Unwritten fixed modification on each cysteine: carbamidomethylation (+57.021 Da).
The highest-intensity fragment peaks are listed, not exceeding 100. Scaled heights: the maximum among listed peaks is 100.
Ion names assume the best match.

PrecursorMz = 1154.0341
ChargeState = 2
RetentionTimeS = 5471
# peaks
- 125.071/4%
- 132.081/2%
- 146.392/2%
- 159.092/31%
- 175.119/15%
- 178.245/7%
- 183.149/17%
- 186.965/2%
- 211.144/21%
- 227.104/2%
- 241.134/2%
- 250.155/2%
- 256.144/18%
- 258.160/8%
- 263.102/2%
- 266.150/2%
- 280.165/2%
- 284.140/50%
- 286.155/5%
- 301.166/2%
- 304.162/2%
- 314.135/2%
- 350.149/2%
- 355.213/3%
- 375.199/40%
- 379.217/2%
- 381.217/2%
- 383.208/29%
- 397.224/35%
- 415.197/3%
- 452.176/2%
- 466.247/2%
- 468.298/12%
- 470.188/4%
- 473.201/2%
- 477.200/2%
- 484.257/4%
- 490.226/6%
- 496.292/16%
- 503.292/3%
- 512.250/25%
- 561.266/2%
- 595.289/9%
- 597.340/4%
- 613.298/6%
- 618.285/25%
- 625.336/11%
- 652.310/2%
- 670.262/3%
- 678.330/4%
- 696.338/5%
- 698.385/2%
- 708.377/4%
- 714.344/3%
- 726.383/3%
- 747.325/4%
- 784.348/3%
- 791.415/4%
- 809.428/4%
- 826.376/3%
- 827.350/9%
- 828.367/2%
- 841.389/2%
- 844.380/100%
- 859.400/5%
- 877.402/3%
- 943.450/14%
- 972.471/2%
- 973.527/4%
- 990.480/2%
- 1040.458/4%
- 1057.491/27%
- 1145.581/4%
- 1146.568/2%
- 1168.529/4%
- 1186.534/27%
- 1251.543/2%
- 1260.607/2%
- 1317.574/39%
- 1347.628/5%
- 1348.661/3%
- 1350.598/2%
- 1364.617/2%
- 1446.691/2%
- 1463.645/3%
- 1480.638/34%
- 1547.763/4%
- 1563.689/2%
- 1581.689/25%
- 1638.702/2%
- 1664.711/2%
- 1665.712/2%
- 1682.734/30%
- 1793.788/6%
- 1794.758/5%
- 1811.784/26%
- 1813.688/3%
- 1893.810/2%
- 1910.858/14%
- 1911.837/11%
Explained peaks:
ion	m/z
y1 +R	175.119
y2 +E	304.162
y3 +A	375.199
y4 +D	490.226
y5 +A	561.266
y6 +G	618.285
y7 +E	747.325
y8 +P	844.380
y9 +V	943.450
y10 +N	1057.491
y11 +E	1186.534
y12 +M	1317.574
y13 +Y	1480.638
y14 +T	1581.689
y15 +T	1682.734
y16 +E	1811.784
y17 +V	1910.858
b2 +LP	211.144
b3 +W	397.224
b4 +V	496.292
b5 +E	625.336
b6 +T	726.383
b11	1364.617
y4-NH3	473.201
y8-H2O	826.376
y8-NH3	827.350
y10-NH3	1040.458
y11-H2O	1168.529
y14-H2O	1563.689
y15-H2O	1664.711
y15-NH3	1665.712
y16-NH3	1794.758
y17-NH3	1893.810
b3-H2O	379.217
b6-H2O	708.377
b7-H2O	809.428
a2	183.149
a4	468.298
a5	597.340
a6	698.385
internal PE	227.104
internal PW-CO	256.144
internal WV-CO	258.160
internal PW	284.140
internal WV	286.155
internal PWV	383.208
internal WVE	415.197
internal PEGAD	470.188
internal PWVE	512.250
internal PWVET	613.298
internal PWVETT	714.344
imm W	159.092
Candidates, best first:
1) LPWVETTYMENVPEGADAER, near certain, 99%
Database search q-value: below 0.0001
Stretches of unproven order: L1-P2
Likely also present: FDVTPTVTVSDGDLEIDTVQR [z=2] - b2 263.102, y4 503.292, y8 973.527, y10 1145.581, y11 1260.607, y14 1547.763

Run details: Sample source (organism): Moorella thermoacetica ATCC 39073. Sample conditions: strain: ATCC 39073. enzyme=trypsin. MS instrument: Orbitrap Fusion Lumos | fragmentation: HCD.